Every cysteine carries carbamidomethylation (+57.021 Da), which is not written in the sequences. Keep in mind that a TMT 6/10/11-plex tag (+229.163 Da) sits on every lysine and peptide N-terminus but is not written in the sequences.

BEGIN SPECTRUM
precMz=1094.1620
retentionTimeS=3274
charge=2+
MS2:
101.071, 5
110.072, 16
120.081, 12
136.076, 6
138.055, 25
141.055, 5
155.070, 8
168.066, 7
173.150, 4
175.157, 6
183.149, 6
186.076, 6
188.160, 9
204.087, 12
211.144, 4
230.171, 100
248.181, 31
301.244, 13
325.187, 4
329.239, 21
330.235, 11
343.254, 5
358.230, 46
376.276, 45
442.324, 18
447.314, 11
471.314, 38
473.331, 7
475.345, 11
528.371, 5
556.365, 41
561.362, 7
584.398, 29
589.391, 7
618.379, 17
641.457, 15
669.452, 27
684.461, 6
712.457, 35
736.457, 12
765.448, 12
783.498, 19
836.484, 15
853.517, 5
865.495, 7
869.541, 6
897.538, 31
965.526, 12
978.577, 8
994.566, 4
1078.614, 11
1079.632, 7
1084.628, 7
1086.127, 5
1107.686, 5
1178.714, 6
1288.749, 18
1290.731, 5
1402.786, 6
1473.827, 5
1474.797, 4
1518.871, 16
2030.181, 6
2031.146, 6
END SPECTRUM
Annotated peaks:
230.171 → intact tag
376.276 → y1
556.365 → b3
669.452 → b4
329.239 → b1
442.324 → b2
1518.871 → y12
641.457 → a4
301.244 → a1
120.081 → imm F
736.457 → y4
475.345 → y2
978.577 → y6
589.391 → y3
865.495 → y5
1178.714 → y8
528.371 → a3
325.187 → int. NLP
Best match: VLNLPSGVTVLEFNVK (confidence 0.99)
Modifications: only the fixed ones
Formula: C96[13C]8H173N21[15N]2O27
Intensity explained: 40%
Specificity: one end was not made by the enzyme
Order not shown by the fragments: P5-V8, T9-V10

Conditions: Derived from Homo sapiens. The protease here was trypsin. Instrument = Q Exactive; fragmentation = HCD.